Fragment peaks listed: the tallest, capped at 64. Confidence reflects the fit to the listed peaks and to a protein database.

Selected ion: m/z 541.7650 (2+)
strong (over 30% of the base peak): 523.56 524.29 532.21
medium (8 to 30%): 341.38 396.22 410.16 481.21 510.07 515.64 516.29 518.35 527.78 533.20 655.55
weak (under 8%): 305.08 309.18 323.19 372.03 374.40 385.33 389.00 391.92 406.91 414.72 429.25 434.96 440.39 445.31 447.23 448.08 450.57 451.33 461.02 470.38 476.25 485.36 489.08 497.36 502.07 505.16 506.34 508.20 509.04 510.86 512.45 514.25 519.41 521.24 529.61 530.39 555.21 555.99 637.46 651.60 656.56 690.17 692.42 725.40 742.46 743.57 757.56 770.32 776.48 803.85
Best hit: [Gln->pyro-Glu]-QAASSLGGSGHK, 0.95
Precursor error: +0.2 ppm; Backbone bonds with an ion: 2 of 11; Neutral mass: 1081.515 Da
Peaks accounted for: 341.38 is y3 or b4, 485.36 is y5, 655.55 is y7

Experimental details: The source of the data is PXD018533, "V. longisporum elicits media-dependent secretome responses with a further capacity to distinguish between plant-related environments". The sample is from Verticillium longisporum. Sample conditions: strain: Vl43; material: culture supernatant (exoproteome); medium: simulated xylem medium; time: 4 days in test medium after 4 days pre-culture. enzyme=trypsin. Fragment spectra were generated by CID and measured on LTQ Orbitrap Velos. Fragments were measured at unit resolution, so match them within 0.5 m/z.